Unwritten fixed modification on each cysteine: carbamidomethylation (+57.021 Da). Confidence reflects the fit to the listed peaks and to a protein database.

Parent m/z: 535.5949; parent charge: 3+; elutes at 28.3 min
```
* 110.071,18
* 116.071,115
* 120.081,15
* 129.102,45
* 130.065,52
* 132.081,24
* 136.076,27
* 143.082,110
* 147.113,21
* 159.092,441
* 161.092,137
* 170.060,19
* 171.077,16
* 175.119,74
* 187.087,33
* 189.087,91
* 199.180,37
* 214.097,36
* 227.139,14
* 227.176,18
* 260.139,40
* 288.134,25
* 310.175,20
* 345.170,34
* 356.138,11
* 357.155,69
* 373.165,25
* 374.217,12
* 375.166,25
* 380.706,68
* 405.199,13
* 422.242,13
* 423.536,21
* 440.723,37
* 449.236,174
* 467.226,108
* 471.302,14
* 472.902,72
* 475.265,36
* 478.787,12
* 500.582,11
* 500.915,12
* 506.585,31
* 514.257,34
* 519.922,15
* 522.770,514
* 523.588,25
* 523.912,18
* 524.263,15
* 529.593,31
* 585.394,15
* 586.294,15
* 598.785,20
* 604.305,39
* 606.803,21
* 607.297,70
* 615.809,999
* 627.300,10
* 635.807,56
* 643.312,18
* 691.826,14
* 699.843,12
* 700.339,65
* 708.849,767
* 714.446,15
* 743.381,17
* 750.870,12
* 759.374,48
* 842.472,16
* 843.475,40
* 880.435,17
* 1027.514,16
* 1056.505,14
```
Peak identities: {"615.809": "y9^2", "708.849": "y10^2", "522.770": "y8^2", "159.092": "immonium W", "449.236": "y7^2", "161.092": "a2", "189.087": "b2", "175.119": "y1", "472.902": "y10^3", "607.297": "y9-NH3^2", "357.155": "b3-H2O", "380.706": "y6^2", "700.339": "y10-NH3^2", "759.374": "y11^2", "260.139": "int TW-CO", "604.305": "y5", "440.723": "y7-NH3^2", "475.265": "y4", "514.257": "y8-NH3^2", "345.170": "int WW-CO", "529.593": "parent-H2O^3", "506.585": "y11^3", "373.165": "int WW", "375.166": "b3", "288.134": "int TW", "606.803": "y9-H2O^2", "110.071": "immonium H", "880.435": "y7-NH3", "743.381": "y6-NH3", "171.077": "b2-H2O", "1027.514": "y8-NH3", "586.294": "y5-H2O", "120.081": "immonium F", "374.217": "y3", "699.843": "y10-H2O^2"}
Top hit: STWWFHRETAQR
Confidence: confident
Modifications: none; Molecular formula: C73H101N23O19; Calculated mass: 1603.7644 Da; Explained intensity: 79%; Backbone bonds with an ion: 10 of 11; Neutral mass: 1603.763 Da; Order taken from the database: A10-Q11

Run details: The sample: run type: standard. The data were collected using HCD fragmentation. No biological sample was used; the peptides were synthesised.